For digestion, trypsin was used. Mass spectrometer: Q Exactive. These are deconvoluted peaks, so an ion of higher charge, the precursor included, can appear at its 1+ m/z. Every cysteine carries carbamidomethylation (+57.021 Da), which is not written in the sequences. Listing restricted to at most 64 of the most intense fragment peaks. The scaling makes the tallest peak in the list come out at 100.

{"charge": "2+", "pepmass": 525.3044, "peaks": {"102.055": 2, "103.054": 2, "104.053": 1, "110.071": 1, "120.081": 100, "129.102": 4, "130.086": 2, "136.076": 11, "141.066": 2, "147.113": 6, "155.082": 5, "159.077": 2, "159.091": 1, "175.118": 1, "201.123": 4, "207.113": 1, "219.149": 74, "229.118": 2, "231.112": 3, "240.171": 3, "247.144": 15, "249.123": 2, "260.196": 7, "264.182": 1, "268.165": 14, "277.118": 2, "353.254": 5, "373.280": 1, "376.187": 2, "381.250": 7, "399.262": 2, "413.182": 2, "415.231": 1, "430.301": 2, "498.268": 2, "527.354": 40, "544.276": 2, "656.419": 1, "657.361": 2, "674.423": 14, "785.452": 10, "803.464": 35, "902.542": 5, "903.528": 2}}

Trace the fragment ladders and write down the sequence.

From precursor m/z 525.3044 and charge 2+, the neutral mass comes to 1048.594 Da.

y ladder, starting at 19.018 for water plus a proton, read from the C-terminus:
y1 147.113: +128.095 = K
y2 260.196: +113.083 = L/I
y3 373.280: +113.084 = L/I
y4 430.301: +57.021 = G
y5 527.354: +97.053 = P
y6 674.423: +147.069 = F
y7 803.464: +129.041 = E
y8 902.542: +99.078 = V
From the last y ion to the intact peptide (MH+): 147.06 = F

With a proton (1.007) as the starting point, the b ladder from the N-terminus reads:
b2 247.144: +246.137 = a gap, perhaps F + V
b3 376.187: +129.043 = E

The peptide in the match is FVEFPGLLK, at 1048.596 Da by calculation. Caveat: nothing in these steps tells L from I.

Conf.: 99%
Fragment matches: 102.06 (Imm-E) | 120.08 (Imm-F) | 129.10 (y1-H2O) | 130.09 (y1-NH3) | 147.11 (y1) | 155.08 (internal PG) | 201.12 (internal VE-CO) | 219.15 (a2) | 229.12 (internal VE) | 247.14 (b2) | 249.12 (internal EF-CO) | 260.20 (y2) | 264.18 (y5 2+) | 268.17 (internal PGL) | 277.12 (internal EF) | 373.28 (y3) | 376.19 (b3) | 381.25 (internal PGLL) | 415.23 (internal FPGL) | 430.30 (y4) | 527.35 (y5) | 674.42 (y6) | 785.45 (y7-H2O) | 803.46 (y7) | 902.54 (y8)